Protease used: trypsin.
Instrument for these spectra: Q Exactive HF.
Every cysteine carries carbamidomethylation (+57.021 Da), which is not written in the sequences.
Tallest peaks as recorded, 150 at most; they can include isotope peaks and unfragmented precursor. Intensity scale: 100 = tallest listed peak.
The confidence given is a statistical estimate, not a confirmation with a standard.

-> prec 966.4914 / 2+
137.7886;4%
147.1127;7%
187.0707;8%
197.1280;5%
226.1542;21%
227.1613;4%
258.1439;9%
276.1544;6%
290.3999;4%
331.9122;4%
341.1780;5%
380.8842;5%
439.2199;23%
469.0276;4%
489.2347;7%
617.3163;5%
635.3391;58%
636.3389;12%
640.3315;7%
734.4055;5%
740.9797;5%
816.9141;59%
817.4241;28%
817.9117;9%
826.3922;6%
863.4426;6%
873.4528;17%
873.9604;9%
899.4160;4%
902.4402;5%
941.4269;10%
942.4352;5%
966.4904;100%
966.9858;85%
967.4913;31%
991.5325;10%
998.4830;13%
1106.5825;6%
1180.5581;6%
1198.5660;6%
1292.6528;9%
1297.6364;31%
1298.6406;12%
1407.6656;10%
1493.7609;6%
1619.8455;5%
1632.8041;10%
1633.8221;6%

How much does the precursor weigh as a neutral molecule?
1930.968 Da = 2 × (m/z − 1.00728).

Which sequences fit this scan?
* GELPKDWDKEVPVYEK - 99%

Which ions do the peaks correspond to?
y1 147.1127
b2 187.0707
int(VP) 197.1280
int(PK) 226.1542
y2-H2O 258.1439
y2 276.1544
int(PKD) 341.1780
y3 439.2199
int(PVYE) 489.2347
y5-H2O 617.3163
y5 635.3391
y5 M+1 636.3389
b6 640.3315
y6 734.4055
y13(2+) 816.9141
b7 826.3922
y7 863.4426
y14(2+) 873.4528
y14(2+) M+1 873.9604
b8 941.4269
b8 M+1 942.4352
precursor(2+) 966.4904
precursor(2+) M+1 966.9858
precursor(2+) M+2 967.4913
y8 991.5325
y9 1106.5825
b10-H2O 1180.5581
b10 1198.5660
y10 1292.6528
b11 1297.6364
b11 M+1 1298.6406
y11 1407.6656
b13 1493.7609
y13 1632.8041

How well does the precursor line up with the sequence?
Compared with the calculated m/z (966.4911), the error amounts to +0.3 ppm.

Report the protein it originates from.
Transketolase (BATR1942_06975, A0ABM5LWU4), residues 335 to 350.

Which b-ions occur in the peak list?
b2, b6, b7, b8, b10, b11 and b13.